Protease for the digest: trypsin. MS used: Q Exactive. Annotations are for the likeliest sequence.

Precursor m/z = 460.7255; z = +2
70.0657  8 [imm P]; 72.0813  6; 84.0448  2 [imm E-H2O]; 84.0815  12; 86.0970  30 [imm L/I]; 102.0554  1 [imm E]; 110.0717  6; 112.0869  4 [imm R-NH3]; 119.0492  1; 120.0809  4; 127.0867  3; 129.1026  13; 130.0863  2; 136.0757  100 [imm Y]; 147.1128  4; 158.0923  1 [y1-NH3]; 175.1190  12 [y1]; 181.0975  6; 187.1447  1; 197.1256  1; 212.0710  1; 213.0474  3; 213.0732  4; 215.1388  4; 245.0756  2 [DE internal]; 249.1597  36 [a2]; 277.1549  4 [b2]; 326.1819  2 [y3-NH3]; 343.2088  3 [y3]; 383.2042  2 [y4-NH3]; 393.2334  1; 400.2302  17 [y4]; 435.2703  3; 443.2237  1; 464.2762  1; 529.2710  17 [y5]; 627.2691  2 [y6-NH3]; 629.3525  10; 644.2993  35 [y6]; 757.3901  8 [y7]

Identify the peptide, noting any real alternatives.
YLDEGPAR (0.99)

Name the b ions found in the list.
b2.